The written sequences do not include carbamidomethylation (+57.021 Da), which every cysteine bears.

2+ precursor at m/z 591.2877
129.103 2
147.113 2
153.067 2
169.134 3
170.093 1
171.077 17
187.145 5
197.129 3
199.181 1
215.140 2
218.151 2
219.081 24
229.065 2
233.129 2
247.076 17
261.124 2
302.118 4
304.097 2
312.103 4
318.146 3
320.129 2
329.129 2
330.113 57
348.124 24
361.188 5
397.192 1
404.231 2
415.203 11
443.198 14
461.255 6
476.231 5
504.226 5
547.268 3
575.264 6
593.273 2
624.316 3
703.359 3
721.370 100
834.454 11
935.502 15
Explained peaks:
y1	147.11
y2	218.15
y3	404.23
y4	461.26
y5	624.32
y6	721.37
y6²⁺	361.19
y7	834.45
y8	935.50
b2	247.08
b3	348.12
y1-H2O	129.10
b2-H2O	229.07
b3-H2O	330.11
b4-H2O	443.20
a2	219.08
a3	320.13
int(TI-CO)	187.15
int(TI-H2O)	197.13
int(TI)	215.14
int(PY-CO)	233.13
int(PY)	261.12
int(PYG)	318.15
int(PYGW)	504.23
int(PYGWA)	575.26
Peptide call: N(deam)MTIPYGWAK (0.99)
Elemental formula: C55H80N12O15S; Precursor error: +1.8 ppm; Matched intensity: 84%; Cleavages seen: 8 of 9; Source protein: 1-acylglycerol-3-phosphate O-acyltransferase ABHD5 (ABHD5, Q8WTS1); Species: Homo sapiens; Residues whose order the peaks leave open: N1-M2

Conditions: Material from Homo sapiens was analysed. Proteins were digested with trypsin. Peptides were fragmented with HCD.